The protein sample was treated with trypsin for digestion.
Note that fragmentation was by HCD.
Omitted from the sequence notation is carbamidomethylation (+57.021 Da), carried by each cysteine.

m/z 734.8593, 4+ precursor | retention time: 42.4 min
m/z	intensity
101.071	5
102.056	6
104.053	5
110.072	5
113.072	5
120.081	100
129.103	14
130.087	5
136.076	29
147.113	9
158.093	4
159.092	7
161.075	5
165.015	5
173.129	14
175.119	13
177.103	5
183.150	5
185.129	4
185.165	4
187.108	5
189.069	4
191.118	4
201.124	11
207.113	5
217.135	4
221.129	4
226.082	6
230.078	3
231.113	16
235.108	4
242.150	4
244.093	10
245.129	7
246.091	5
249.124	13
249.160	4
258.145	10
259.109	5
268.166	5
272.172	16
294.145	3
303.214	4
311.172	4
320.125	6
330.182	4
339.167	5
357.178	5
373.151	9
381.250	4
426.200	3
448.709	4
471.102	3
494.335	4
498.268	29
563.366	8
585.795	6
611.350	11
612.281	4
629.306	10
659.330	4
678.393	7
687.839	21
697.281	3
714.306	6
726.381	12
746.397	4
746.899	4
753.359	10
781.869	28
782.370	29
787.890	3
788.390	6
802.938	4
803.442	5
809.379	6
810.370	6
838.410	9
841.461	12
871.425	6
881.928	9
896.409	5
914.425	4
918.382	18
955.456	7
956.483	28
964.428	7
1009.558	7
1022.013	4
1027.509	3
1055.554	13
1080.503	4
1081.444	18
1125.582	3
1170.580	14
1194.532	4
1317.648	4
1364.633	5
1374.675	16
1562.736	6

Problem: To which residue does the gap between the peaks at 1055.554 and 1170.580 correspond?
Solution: Here the gap is 115.026, a match for aspartate (D) with its residue mass of 115.027.

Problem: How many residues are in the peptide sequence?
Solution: It contains 25 residues.

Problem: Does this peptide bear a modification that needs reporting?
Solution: No.

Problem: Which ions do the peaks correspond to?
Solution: 175.119 y(1) +R; 303.214 y(2) +K; 563.366 y(4) +FL; 678.393 y(5) +D; 841.461 y(6) +Y; 956.483 y(7) +D; 1055.554 y(8) +V; 1170.580 y(9) +D; 585.795 y(9)(2+); 1317.648 y(10) +F; 659.330 y(10)(2+); 687.839 y(11)(2+) +G; 753.359 y(12)(2+) +M; 781.869 y(13)(2+) +G; 838.410 y(14)(2+) +L; 881.928 y(15)(2+) +S; 955.456 y(16)(2+) +F; 244.093 b(2) +EN; 357.178 b(3) +I; 714.306 b(6) +QDN; 914.425 b(8) +IS; 1027.509 b(9) +L; 158.093 y(1)-NH3; 226.082 b(2)-H2O; 339.167 b(3)-H2O; 697.281 b(6)-NH3; 809.379 b(7)-H2O; 810.370 b(7)-NH3; 896.409 b(8)-H2O; 102.056 a(1); 161.075 int(GM-CO); 173.129 int(IS-CO); 189.069 int(GM); 201.124 int(IS); 207.113 int(FS-CO); 230.078 int(DN); 235.108 int(FS); 242.150 int(IQ); 246.091 int(GMG); 258.145 int(SLG); 320.125 int(GFD); 101.071 Imm-Q; 104.053 Imm-M; 120.081 Imm-F; 136.076 Imm-Y; 782.370 y(13)(2+)+i

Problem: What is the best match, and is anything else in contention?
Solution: ENIQDNISLFSLGMGFDVDYDFLKR
Confidence: 99%
Competing matches: none

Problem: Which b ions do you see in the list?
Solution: b2, b3, b6, b8 and b9.

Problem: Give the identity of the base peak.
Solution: The signal at m/z 120.081 is annotated Imm-F: the immonium ion of phenylalanine.

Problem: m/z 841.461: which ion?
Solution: The signal at m/z 841.461 is annotated y(6): the last 6 residues (YDFLKR), charge 1+.